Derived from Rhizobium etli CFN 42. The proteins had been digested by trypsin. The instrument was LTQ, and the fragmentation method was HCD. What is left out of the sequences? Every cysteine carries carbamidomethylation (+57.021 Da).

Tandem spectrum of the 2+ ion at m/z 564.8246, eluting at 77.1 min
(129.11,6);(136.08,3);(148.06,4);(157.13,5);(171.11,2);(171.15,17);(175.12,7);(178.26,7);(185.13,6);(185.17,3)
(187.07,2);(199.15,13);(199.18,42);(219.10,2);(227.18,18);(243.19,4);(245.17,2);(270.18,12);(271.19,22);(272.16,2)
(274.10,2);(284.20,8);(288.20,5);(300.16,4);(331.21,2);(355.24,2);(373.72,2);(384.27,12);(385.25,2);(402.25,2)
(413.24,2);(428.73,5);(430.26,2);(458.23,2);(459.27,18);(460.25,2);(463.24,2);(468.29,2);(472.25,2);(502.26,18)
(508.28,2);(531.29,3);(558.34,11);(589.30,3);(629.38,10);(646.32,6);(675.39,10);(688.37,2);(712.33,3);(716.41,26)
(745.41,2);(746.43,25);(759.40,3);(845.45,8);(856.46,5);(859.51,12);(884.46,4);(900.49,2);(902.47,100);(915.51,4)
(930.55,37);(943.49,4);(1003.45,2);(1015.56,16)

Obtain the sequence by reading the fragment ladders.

For precursor m/z 564.8246 and charge 2+: neutral mass 1127.635 Da.

For the y series, read from the C-terminus and start from water plus a proton (19.018):
y1 175.12: +156.10 = R
y? 331.21: +156.09 = a gap, perhaps R, or G + V
y? 402.25: +71.04 = A
y? 459.27: +57.02 = G
y? 558.34: +99.07 = V
y? 629.38: +71.04 = A
y? 716.41: +87.03 = S
y? 845.45: +129.04 = E
y? 902.47: +57.02 = G
y? 1015.56: +113.09 = L/I
Interval from the last y ion to the full peptide (MH+): 113.08 = L/I

b ions: N-terminus first, starting mass one proton (1.007):
b2 227.18: +226.17 = maybe L/I + L/I
b3 284.20: +57.02 = G
b4 413.24: +129.04 = E

Reading, N- to C-terminus: LLGESAVGA(156.09 Da)R (unresolved stretches are given as masses). Any L could be I.

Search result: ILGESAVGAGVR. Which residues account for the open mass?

156.09: GV, 156.090 by calculation
Its calculated mass is 1127.630 Da, and the precursor gives 1127.635.

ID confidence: 0.99
Peak annotations:
  171.11 int LG
  175.12 y1
  187.07 int GE
  199.18 a2
  227.18 b2
  274.10 int GES
  284.20 b3
  300.16 int LGE
  331.21 y3
  385.25 a4
  402.25 y4
  413.24 b4
  459.27 y5
  508.28 y11++
  558.34 y6
  629.38 y7
  716.41 y8
  845.45 y9
  884.46 y10-H2O
  902.47 y10
  1015.56 y11
Likely also present: LASPLDATSPR (2+), giving b2 185.13, b3 272.16, y4 460.25, y5 531.29, y6 646.32, y7 759.40, y8 856.46, y9 943.49